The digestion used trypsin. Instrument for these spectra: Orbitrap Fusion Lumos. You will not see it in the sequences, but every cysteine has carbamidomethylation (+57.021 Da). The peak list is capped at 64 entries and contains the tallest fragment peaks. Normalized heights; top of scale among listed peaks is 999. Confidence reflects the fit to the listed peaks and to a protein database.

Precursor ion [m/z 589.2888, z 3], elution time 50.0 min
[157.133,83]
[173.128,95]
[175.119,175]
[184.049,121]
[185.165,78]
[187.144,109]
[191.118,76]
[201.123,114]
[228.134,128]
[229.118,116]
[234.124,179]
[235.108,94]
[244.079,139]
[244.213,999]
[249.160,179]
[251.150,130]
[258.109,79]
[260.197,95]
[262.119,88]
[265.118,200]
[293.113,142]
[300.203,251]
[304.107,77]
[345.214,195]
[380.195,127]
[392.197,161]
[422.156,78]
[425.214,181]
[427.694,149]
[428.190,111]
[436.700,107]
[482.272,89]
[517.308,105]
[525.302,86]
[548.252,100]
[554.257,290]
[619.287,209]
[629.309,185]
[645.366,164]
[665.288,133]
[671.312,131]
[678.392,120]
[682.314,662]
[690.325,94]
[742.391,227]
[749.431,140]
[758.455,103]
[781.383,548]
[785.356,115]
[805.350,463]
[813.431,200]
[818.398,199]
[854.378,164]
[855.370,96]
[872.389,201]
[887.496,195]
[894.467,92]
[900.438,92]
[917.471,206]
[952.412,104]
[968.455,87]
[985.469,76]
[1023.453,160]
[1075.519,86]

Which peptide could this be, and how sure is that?
LHEYQNSLVQEYSR, probability 0.99

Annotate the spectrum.
- y1, 175.119
- y3, 425.214
- y4, 554.257
- y5, 682.314
- y6, 781.383
- y7, 894.467
- b2, 251.150
- b3, 380.195
- b5, 671.312
- b6, 785.356
- b7, 872.389
- b7++, 436.700
- b8, 985.469
- y5-NH3, 665.288
- b7-H2O, 854.378
- b7-NH3, 855.370
- b7-H2O++, 427.694
- b8-NH3, 968.455

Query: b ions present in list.
b2, b3, b5, b6, b7 and b8.